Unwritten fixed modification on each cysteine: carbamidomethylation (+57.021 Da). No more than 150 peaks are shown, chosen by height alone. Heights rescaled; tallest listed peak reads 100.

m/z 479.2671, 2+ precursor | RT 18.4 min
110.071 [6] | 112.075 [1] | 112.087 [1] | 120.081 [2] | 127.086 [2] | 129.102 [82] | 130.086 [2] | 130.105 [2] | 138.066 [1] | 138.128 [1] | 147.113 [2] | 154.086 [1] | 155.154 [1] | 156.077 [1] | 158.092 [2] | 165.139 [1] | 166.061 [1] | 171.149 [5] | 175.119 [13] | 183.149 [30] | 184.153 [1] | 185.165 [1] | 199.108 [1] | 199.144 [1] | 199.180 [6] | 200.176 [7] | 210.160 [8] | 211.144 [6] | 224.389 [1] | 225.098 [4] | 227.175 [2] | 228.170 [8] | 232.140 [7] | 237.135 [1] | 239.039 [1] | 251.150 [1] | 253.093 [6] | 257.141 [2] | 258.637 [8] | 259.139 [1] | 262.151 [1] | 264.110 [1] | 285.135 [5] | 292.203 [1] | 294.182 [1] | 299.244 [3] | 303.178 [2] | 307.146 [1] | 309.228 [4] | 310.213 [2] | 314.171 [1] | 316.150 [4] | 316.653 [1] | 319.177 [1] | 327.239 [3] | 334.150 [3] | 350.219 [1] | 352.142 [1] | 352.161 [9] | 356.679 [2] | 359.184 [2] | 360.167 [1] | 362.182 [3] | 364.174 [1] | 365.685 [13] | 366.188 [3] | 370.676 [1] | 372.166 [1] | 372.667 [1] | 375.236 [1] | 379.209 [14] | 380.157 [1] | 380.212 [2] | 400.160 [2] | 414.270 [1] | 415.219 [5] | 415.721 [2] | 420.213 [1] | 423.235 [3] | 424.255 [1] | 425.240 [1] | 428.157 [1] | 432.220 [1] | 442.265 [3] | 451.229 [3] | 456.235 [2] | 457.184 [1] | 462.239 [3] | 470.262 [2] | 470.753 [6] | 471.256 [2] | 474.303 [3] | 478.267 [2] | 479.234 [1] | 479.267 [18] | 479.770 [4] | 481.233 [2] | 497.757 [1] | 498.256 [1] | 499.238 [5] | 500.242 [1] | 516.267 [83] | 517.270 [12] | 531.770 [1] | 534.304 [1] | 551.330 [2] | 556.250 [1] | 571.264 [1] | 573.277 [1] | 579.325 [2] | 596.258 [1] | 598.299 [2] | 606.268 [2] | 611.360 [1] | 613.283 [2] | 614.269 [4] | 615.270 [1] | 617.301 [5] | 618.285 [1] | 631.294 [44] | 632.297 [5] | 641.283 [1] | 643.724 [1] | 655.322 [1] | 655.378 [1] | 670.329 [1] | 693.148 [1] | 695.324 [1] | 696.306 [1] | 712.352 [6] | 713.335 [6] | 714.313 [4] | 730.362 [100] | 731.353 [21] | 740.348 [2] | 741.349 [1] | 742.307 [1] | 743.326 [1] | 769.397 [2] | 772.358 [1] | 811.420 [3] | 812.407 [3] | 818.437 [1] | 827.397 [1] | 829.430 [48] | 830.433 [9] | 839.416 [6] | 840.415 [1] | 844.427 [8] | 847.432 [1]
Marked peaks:
110.071 H immonium
112.087 R-NH3 immonium
120.081 F immonium
158.092 y_1-NH3
171.149 int. VV-CO
175.119 y_1
199.144 int. VV
200.176 a_2
210.160 b_2-H2O
211.144 b_2-NH3
225.098 int. DH-CO
228.170 b_2
232.140 y_2
253.093 int. DH
257.141 int. HF-CO
258.637 y_4^2+
259.139 y_4^2+ M+1
285.135 int. HF
299.244 a_3
307.146 y_5-H2O^2+
309.228 b_3-H2O
310.213 b_3-NH3
314.171 int. VVD
316.150 y_5^2+
316.653 y_5^2+ M+1
327.239 b_3
352.161 int. VDH
356.679 y_6-H2O^2+
362.182 y_3-NH3
365.685 y_6^2+
366.188 y_6^2+ M+1
379.209 y_3
380.212 y_3 M+1
400.160 int. DHF
414.270 a_4
415.219 y_7^2+
415.721 y_7^2+ M+1
424.255 b_4-H2O
425.240 b_4-NH3
442.265 b_4
451.229 int. VVDH
457.184 int. DHFG
470.262 prec-H2O^2+
470.753 prec-NH3^2+
471.256 prec-NH3^2+ M+1
479.267 prec^2+
479.770 prec^2+ M+1
498.256 y_4-H2O
499.238 y_4-NH3
500.242 y_4-NH3 M+1
516.267 y_4
517.270 y_4 M+1
551.330 a_5
579.325 b_5
613.283 y_5-H2O
614.269 y_5-NH3
615.270 y_5-NH3 M+1
631.294 y_5
632.297 y_5 M+1
712.352 y_6-H2O
713.335 y_6-NH3
730.362 y_6
811.420 y_7-H2O
812.407 y_7-NH3
829.430 y_7
830.433 y_7 M+1
Sequences that fit:
* KVVDHFGR (0.99)
Formula: C43H68N14O11 | Error: +0.5 ppm | Precursor neutral mass: 956.520 Da | Order not shown by the fragments: none

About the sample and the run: In terms of species, the sample is from Homo sapiens. Recorded for this sample: clinical group: histologically normal; time: adult; material: urinary bladder; extract: basic reversed-phase peptide fractionation; method: basic reversed-phase fractionation, LTQ Orbitrap Elite; fraction: 02. The peptides result from digestion with trypsin. These are HCD spectra.